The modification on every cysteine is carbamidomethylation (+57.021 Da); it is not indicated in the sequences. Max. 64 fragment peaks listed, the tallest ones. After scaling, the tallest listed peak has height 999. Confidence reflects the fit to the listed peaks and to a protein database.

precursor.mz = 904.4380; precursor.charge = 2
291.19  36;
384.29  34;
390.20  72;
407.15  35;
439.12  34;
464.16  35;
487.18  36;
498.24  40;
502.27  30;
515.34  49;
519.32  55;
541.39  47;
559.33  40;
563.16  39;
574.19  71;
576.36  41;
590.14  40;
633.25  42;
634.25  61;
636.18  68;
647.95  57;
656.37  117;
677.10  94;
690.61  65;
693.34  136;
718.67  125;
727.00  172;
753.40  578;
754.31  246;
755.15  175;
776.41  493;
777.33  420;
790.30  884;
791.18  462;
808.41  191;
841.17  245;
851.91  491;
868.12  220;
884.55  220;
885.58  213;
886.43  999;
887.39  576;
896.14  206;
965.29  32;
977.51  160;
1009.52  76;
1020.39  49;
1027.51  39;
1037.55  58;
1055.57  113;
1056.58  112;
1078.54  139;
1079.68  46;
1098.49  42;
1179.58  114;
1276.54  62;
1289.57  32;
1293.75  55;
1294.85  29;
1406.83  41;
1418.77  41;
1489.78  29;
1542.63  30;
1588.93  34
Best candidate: SSLNLNTTSHPHEASGR (prob. 99%)
Modifications: none | Mass error: +0.3 ppm | Cleavages seen: 10 of 16 | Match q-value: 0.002 | Protein: Protein WHI3 (WHI3, P34761) | Position in protein: 36-52 | Taxon: Saccharomyces cerevisiae
Marked peaks:
y4	390.20
y5	519.32
y6	656.37
y7	753.40
y9	977.51
y10	1078.54
y11	1179.58
y12	1293.75
y13	1406.83
b5	515.34
b10	1055.57
b12	1289.57
b13	1418.77
b14	1489.78
y5-NH3	502.27
y12-NH3	1276.54
y16-H2O^2	851.91
b4-H2O	384.29
b5-NH3	498.24
b10-H2O	1037.55
a10	1027.51
y15-H2O^2 or b16-H2O^2	808.41
y7 iso1	754.31
y10 iso1	1079.68
y12 iso1	1294.85

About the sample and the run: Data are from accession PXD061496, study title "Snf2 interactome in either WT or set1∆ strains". Biological source: Saccharomyces cerevisiae. Recorded for this sample: material: Snf2-GFP affinity purification; extract: GFP nanobody pull-down, in-gel trypsin digest. Proteins were proteolysed with trypsin. MS used: Orbitrap Fusion. Fragment m/z values are accurate only to about 0.5.